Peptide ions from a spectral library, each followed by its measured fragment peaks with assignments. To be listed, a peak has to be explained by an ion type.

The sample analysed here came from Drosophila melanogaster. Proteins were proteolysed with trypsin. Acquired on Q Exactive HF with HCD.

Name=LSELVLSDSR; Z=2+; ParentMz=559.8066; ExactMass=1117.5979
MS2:
577.295 ... 100 "y5", 676.364 ... 92 "y6", 86.097 ... 71 "imm. L/I", 262.151 ... 67 "y2", 330.166 ... 48 "b3",
789.450 ... 43 "y7", 312.156 ... 42 "b3-H2O", 464.210 ... 39 "y4", 918.486 ... 35 "y8", 1005.519 ... 31 "y9",
183.113 ... 22 "b2-H2O", 201.124 ... 21 "b2", 173.128 ... 20 "a2", 443.251 ... 15 "b4", 102.055 ... 13 "imm. E",
429.234 ... 11 "int SELV", 213.160 ... 10 "int LV", 217.083 ... 10 "int SE", 415.255 ... 9 "a4", 243.135 ... 9 "int EL",
199.071 ... 8 "int SE-H2O", 175.119 ... 8 "y1", 377.178 ... 7 "y3", 215.139 ... 7 "int EL-CO", 84.045 ... 5 "imm. E-H2O",
425.240 ... 4 "b4-H2O"
Certainty: 0.99